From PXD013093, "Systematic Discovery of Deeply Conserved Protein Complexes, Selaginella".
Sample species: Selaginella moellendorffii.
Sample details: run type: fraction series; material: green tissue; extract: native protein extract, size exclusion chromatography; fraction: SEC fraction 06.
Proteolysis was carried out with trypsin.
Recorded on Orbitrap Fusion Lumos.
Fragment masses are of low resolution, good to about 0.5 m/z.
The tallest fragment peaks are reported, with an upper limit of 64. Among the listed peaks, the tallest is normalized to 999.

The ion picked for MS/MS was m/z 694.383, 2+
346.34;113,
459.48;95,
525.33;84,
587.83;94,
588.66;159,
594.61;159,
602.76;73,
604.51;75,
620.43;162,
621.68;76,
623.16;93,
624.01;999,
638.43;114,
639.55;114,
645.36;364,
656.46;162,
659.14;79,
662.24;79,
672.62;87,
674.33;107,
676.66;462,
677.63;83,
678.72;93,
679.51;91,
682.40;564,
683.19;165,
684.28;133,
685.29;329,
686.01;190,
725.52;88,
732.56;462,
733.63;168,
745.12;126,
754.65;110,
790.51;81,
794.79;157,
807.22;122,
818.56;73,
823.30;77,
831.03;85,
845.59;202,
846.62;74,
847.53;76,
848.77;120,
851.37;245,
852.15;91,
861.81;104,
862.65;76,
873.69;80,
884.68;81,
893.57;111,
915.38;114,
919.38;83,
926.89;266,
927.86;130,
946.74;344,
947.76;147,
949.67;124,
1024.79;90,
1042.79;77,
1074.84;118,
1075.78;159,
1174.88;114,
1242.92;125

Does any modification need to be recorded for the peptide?
The answer is no.

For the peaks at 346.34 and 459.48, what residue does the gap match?
The residue mass of leucine or isoleucine (L/I) is 113.08, which matches the gap of 113.14.

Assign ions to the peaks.
  346.34 y3 +AQK
  459.48 y4 +I
  645.36 y5 +W
  732.56 y6 +S
  845.59 y7 +L
  946.74 y8 +T
  1074.84 y9 +Q
  594.61 y10^2 +L
  656.46 b6
  1042.79 b9 +SWI
  525.33 b5-18
  638.43 b6-18
  725.52 b7-18
  685.29 p-18^2
  733.63 y6 M+1
  846.62 y7 M+1
  947.76 y8 M+1

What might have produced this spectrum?
EALQTLSWIAQK
Match confidence: almost certain, 99%

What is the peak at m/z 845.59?
The ion observed at m/z 845.59 is y7. It represents the last 7 residues (LSWIAQK), charge 1+.

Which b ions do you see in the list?
b6 and b9.